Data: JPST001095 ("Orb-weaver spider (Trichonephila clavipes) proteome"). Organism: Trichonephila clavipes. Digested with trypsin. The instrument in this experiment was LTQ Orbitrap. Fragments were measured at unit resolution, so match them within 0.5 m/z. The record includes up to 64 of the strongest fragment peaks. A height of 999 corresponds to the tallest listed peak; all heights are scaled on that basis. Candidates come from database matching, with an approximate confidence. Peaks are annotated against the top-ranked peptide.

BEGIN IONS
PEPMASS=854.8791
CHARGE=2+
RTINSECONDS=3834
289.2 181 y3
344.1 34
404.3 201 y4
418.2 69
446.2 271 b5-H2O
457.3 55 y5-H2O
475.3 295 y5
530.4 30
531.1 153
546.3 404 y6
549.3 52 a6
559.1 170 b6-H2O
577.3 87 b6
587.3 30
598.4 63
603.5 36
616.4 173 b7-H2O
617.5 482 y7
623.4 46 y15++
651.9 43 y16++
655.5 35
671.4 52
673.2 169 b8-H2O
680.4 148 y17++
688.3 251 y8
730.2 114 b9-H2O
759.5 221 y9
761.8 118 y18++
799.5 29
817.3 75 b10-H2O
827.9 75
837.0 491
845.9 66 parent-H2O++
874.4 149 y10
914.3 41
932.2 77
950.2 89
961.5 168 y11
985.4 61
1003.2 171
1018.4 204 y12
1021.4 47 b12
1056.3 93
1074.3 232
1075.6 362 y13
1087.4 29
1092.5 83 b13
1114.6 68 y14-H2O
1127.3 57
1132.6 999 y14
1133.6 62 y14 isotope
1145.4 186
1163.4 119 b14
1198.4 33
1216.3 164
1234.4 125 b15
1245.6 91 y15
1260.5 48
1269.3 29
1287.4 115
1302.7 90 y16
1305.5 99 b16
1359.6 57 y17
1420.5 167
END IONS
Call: EGYGGLGGGSDAAAAADGGR
Estimated probability: 99%
Modifications: none | Elemental formula: C68H105N23O29 | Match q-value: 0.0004 | From protein: Major ampullate spidroin 3C variant 1 (MaSp3C1, A0A8X7BMM6) | Precursor neutral mass: 1707.744 Da